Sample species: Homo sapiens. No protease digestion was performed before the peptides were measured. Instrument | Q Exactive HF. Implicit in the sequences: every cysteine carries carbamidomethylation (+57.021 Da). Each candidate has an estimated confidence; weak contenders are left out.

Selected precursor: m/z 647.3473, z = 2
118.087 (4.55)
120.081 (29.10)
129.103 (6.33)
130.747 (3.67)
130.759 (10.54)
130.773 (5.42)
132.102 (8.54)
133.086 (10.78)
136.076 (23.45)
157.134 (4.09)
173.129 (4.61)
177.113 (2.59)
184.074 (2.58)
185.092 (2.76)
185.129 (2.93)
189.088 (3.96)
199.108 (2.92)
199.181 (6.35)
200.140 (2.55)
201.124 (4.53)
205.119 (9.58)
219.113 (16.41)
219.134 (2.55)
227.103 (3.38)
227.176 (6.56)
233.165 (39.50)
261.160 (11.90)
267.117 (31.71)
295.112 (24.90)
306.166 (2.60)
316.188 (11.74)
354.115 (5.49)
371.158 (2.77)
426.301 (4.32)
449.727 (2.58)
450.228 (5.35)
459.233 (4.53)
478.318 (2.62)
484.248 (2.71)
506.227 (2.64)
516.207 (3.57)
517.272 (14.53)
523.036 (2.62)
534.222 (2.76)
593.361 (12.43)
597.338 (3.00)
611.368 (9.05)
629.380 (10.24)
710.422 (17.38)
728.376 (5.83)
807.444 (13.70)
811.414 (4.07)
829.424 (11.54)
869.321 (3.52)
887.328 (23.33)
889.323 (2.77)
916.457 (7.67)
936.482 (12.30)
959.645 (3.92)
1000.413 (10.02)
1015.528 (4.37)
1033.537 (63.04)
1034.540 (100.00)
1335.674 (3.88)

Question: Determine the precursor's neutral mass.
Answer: 1292.680 Da. Working: subtract the proton mass 1.00728 from the m/z, then multiply by 2.

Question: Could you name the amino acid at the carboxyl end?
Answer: V (valine).

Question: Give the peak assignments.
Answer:
ion	m/z
y1 +V	118.087
y2 +S	205.119
y3 +T	306.166
y7	807.444
y8 +E	936.482
y9 +P	1033.537
y9^2+	517.272
b2 +FL	261.160
y9-H2O	1015.528
a2	233.165
int PETRI	597.338
int PETRIM	728.376
immonium F	120.081

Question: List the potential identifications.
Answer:
1. FLPETRIMTSV	0.99

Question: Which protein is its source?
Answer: Protein ecdysoneless homolog (ECD, O95905), residues 252 to 262.

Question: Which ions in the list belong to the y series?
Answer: y1, y2, y3, y7, y8 and y9.

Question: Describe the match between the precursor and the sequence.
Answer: Theory gives m/z 647.3472; the error is then +0.1 ppm.

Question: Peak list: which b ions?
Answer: b2.